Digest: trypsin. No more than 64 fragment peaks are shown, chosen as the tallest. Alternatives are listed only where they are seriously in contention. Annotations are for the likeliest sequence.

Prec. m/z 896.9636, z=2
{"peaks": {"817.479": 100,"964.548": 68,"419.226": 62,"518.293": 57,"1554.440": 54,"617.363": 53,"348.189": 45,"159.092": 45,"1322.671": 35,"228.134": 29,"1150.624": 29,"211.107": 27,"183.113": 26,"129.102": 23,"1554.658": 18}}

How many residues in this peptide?
The peptide is 16 residues long.

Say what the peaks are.
y(8) = 817.479, y(9) = 964.548, y(4) = 419.226, y(5) = 518.293, y(6) = 617.363, y(3) = 348.189, immonium W = 159.092, y(12) = 1322.671, internal LN = 228.134, y(10) = 1150.624, y(1)-H2O = 129.102

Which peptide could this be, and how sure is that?
* DKLNGDWFSIVVASNK	0.98

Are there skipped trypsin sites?
1, namely after K2.

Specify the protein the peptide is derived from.
Lipocalin/cytosolic fatty-acid binding domain-containing protein (Mup5, A0A8I6AJN1), residues 60 to 75 (shared; other genes: 5).

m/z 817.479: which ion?
The signal at m/z 817.479 is annotated y(8): the last 8 residues (SIVVASNK), charge 1+.

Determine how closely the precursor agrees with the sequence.
m/z (calc) = 896.9651; error = -1.6 ppm.